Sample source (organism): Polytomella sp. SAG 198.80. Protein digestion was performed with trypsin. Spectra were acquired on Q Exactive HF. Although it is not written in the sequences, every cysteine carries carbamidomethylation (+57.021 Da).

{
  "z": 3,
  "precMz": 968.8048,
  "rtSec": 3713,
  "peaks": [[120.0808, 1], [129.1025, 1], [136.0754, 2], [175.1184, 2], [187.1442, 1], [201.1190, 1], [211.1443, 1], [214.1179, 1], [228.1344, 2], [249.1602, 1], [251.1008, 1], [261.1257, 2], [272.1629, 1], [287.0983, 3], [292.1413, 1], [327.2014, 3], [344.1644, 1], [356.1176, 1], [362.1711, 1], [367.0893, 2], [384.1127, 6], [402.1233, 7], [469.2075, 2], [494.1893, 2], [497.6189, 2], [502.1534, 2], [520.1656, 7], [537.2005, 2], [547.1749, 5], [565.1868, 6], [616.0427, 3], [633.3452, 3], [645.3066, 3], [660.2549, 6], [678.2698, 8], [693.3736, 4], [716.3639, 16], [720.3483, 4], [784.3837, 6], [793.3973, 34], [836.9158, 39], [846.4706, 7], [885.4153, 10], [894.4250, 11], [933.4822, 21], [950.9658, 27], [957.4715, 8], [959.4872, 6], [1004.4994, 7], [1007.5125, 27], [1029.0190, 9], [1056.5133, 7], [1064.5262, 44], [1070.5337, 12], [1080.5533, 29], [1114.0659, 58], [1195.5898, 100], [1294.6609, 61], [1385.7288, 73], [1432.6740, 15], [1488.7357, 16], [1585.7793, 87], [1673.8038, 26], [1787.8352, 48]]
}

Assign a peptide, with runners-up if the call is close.
DGNDYLVNLIDSPGHVDFSSEVTAALR (prob. 0.99)

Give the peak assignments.
120.0808 immonium F, 136.0754 immonium Y, 175.1184 y1, 214.1179 VN internal, 228.1344 NL internal, 287.0983 b3, 292.1413 PGH internal, 327.2014 LVN internal, 362.1711 VDF internal, 384.1127 b4-H2O, 402.1233 b4, 547.1749 b5-H2O, 565.1868 b5, 660.2549 b6-H2O, 678.2698 b6, 716.3639 y13++, 784.3837 y15-H2O++, 793.3973 y15++, 836.9158 y16++, 846.4706 y8, 885.4153 y17-H2O++, 894.4250 y17++, 933.4822 y9, 950.9658 y18++, 1007.5125 y19++, 1064.5262 y20++, 1080.5533 y10, 1114.0659 y21++, 1195.5898 y11, 1294.6609 y12, 1488.7357 y14, 1585.7793 y15, 1787.8352 y17

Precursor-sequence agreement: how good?
Taking 968.8052 as the calculated m/z, the error equals -0.4 ppm.

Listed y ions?
y1, y8, y9, y10, y11, y12, y13, y14, y15, y16, y17, y18, y19, y20 and y21.